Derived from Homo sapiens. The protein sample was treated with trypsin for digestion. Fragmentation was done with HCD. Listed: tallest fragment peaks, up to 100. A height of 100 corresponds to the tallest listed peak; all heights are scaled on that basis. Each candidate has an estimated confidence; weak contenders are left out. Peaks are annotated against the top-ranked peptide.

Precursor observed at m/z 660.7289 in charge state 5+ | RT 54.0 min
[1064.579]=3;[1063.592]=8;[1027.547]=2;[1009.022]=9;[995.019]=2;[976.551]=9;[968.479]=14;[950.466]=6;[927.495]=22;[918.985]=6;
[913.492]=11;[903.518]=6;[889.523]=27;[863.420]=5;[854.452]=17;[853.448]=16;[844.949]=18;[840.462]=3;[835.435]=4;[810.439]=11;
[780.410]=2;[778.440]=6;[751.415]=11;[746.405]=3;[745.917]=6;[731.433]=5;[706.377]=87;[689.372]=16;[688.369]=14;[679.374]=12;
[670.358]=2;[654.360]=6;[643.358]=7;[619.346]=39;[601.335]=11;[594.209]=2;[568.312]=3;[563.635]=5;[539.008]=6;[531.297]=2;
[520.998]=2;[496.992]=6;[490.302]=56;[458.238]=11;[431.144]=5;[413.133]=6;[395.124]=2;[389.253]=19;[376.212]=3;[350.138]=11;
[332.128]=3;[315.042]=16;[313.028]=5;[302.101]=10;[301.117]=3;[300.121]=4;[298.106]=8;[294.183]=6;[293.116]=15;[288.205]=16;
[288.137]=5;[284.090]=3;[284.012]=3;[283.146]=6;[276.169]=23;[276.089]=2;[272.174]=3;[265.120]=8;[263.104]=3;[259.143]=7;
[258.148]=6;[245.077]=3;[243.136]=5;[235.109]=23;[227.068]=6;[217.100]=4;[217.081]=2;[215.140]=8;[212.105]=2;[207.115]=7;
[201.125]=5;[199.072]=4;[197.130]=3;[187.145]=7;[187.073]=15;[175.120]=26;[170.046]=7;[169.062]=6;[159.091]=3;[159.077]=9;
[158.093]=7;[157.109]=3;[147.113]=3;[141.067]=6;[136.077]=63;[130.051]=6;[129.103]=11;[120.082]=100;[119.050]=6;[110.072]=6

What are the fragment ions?
y1 (175.12), y2 (276.17), y3 (389.25), y4 (490.30), y5 (619.35), y6 (706.38), y7 (853.45), y8 (968.48), b6 (643.36), b7 (780.41), b10^2 (568.31), b12^2 (689.37), b13^2 (745.92), b14^2 (810.44), b16^2 (927.50), b17^2 (1009.02), y1-18 (157.11), y1-17 (158.09), y2-17 (259.14), y5-18 (601.34), y6-18 (688.37), y7-18 (835.44), y8-18 (950.47), b15-18^2 (844.95), b16-17^2 (918.99), internal EG-28 (159.08), internal EG-18 (169.06), internal EG (187.07), internal TL-28 (187.15), internal TL-18 (197.13), internal ES-18 (199.07), internal LS (201.13), internal SF-28 (207.12), internal TL (215.14), internal ES (217.08), internal SF-18 (217.10), internal ED-18 (227.07), internal SF (235.11), internal IE (243.14), internal ED (245.08), internal DF (263.10), internal YE-28 (265.12), internal GED-18 (284.09), internal YE (293.12), internal GED (302.10), internal YEG-18 (332.13), internal YEG (350.14), internal EGED (431.14), imm. H (110.07), imm. F (120.08), imm. Y (136.08), y7+i (854.45)

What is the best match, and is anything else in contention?
  RALSSQHQARIEIESFYEGEDFSETLTR: 99%

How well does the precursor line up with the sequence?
+6.9 ppm, based on a calculated m/z of 660.7244.

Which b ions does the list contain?
b6, b7, b10, b12, b13, b14, b16 and b17.

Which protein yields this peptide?
Endoplasmic reticulum chaperone BiP (HSPA5, P11021), residues 297 to 324.

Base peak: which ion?
m/z 120.082: imm. F, the immonium ion of phenylalanine.